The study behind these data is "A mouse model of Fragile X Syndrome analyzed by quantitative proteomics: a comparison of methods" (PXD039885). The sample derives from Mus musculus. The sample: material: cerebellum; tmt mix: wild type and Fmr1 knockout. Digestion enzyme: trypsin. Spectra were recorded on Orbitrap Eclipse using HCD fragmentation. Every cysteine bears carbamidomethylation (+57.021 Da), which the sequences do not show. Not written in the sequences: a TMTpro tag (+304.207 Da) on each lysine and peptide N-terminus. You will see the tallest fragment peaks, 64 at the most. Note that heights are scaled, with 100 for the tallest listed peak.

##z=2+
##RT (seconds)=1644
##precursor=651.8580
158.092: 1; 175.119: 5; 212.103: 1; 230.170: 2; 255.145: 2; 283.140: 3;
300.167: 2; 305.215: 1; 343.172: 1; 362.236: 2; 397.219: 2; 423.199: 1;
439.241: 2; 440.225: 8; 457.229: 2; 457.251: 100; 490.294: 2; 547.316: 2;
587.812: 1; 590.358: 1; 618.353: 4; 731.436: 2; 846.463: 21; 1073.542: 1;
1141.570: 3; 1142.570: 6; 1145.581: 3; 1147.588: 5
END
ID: GQGALDPGGAR [99%]
Mass error: +0.1 ppm; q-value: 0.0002; Residues the ladder does not order: P7-A10
Ions assigned: 175.119 is y1 | 457.251 is y5 | 362.236 is b1 | 490.294 is b2 | 547.316 is b3 | 618.353 is b4 | 731.436 is b5 | 846.463 is b6 | 158.092 is y1-NH3 | 343.172 is y4-NH3 | 440.225 is y5-NH3 | 590.358 is a4 | 212.103 is int(PGG) | 283.140 is int(PGGA) | 305.215 is whole tag